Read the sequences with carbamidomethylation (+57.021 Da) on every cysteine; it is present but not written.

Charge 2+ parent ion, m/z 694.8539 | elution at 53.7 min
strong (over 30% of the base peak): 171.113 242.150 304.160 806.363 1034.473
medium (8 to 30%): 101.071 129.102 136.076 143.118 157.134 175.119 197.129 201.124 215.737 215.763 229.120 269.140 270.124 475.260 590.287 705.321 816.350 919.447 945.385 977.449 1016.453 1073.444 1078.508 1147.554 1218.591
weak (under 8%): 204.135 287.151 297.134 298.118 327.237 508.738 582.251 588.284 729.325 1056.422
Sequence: VAALDLTDDAATGR
Chance of being right: 99%
Elemental formula: C57H97N17O23 | Precursor error: -0.8 ppm | Backbone bonds with an ion: 9 of 13 | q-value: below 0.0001 | From protein: Chaperonin GroEL (groEL, Q8CWW6) | Protein positions: 424-437 | Protein's organism: Streptococcus mutans | Observed mass: 1387.693 Da
Peak assignments:
y1	175.119
y5	475.260
y6	590.287
y7	705.321
y8	806.363
y9	919.447
y10	1034.473
y11	1147.554
y12	1218.591
b2	171.113
b3	242.150
y10-H2O	1016.453
y10-H2O²⁺	508.738
a2	143.118
LD-CO internal	201.124
LD internal	229.120

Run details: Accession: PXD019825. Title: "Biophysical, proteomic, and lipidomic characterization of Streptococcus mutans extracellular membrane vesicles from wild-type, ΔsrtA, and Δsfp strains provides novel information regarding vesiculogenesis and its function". Sample organism: Streptococcus mutans serotype C. Proteolysis: trypsin. The measurements were made on Q Exactive HF.